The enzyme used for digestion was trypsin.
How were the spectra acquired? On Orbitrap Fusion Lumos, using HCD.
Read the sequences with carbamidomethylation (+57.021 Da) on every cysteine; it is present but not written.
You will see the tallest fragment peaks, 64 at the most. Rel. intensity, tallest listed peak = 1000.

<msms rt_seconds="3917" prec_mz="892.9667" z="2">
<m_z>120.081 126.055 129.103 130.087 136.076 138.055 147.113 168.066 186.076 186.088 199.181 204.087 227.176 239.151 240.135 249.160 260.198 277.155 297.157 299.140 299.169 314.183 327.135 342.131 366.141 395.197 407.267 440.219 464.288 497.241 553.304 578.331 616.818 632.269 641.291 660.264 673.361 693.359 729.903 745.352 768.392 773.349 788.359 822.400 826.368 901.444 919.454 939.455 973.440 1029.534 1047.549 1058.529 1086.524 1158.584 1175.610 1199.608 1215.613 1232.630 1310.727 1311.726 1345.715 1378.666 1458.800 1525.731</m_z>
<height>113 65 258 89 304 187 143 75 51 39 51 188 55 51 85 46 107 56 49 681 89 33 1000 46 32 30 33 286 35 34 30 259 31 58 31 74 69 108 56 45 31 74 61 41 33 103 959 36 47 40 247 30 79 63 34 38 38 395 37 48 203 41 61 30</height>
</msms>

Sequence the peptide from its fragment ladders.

Precursor record: m/z 892.9667 | charge 2+ | neutral mass 1783.919 Da.

y series, C-terminal residue first, counted from water plus a proton (19.018):
y1 147.113: +128.095 = K
y2 260.198: +113.085 = L/I
y3 407.267: +147.069 = F
y4 464.288: +57.021 = G
y ion 578.331: +114.043 = possibly N, or G + G
y ion 693.359: +115.028 = D
y ion 822.400: +129.041 = E
y ion 919.454: +97.054 = P
y ion 1047.549: +128.095 = K
y ion 1175.610: +128.061 = Q
y ion 1232.630: +57.020 = G
y ion 1345.715: +113.085 = L/I
y ion 1458.800: +113.085 = L/I
Final y -> MH+: 326.13 = possibly Y + Y

The b ladder begins at 1.007 (a proton) and is read from the N-terminus:
b2 327.135: +326.128 = possibly Y + Y
b3 440.219: +113.084 = L/I
b4 553.304: +113.085 = L/I
b ion 1378.666: +825.362 = unidentified residues
b ion 1525.731: +147.065 = F
Interval from the last b ion to the full peptide (MH+ less H2O): 241.18 = possibly K + L/I (order not shown)

Reading, N- to C-terminus: [gap 326.128]LLGQKPED[gap 114.043]GFLK (unresolved stretches are given as masses). Any L could be I.

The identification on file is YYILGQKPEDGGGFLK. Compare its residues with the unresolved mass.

326.128 Da is YY, whose residues add up to 326.127.
114.043 Da is GG, whose residues add up to 114.043.
Peptide mass: 1783.914 Da (calculated).

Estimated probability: 0.99
Peaks accounted for: 120.081 is imm. F, 129.103 is y1-H2O, 130.087 is y1-NH3, 136.076 is imm. Y, 147.113 is y1, 186.088 is int. GQ, 199.181 is int. IL-CO, 227.176 is int. IL, 249.160 is int. YI-CO, 260.198 is y2, 277.155 is int. YI, 299.140 is a2, 314.183 is int. GQK, 327.135 is b2, 342.131 is int. PED, 407.267 is y3, 440.219 is b3, 464.288 is y4, 553.304 is b4, 578.331 is y6, 616.818 is y12 2+, 673.361 is y13 2+, 693.359 is y7, 729.903 is y14 2+, 822.400 is y8, 901.444 is y9-H2O, 919.454 is y9, 1029.534 is y10-H2O, 1047.549 is y10, 1158.584 is y11-NH3, 1175.610 is y11, 1215.613 is y12-NH3, 1232.630 is y12, 1345.715 is y13, 1378.666 is b13, 1458.800 is y14, 1525.731 is b14